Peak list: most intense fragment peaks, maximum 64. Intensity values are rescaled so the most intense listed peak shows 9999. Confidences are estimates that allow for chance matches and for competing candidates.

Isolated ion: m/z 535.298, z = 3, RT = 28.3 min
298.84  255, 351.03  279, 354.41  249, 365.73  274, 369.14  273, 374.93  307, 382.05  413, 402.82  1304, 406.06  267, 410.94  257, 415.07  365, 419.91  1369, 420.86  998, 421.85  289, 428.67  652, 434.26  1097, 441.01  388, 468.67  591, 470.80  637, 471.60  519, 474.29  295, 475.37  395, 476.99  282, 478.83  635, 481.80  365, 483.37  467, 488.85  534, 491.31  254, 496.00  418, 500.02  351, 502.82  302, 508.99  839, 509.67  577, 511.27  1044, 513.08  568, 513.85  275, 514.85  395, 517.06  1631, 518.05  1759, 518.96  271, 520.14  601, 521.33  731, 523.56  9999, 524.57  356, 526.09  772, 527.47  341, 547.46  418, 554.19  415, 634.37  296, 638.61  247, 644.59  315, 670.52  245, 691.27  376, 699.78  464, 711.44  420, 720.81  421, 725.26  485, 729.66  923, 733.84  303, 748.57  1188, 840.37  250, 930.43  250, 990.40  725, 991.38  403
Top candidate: TSKPIPTMNSLSSLK
Probability correct: 98%
PTMs: none; Formula: C69H122N18O23S; Share of listed intensity explained: 12%; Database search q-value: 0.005
Ions assigned: {"b8-H2O++": 419.91, "y4+": 434.26, "y5+": 547.46, "y6+": 634.37, "b14++": 729.66, "y7+": 748.57}

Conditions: The origin of the sample is Trypanosoma brucei. Sample details: material: cell lysate; treatment: affinity pull-down with TbUMSBP2 bait; extract: high-salt eluate, SDS-PAGE gel band, tryptic digest. Protease: trypsin. Measured on LTQ Orbitrap (CID). The fragment scans are low resolution (about ±0.5 m/z).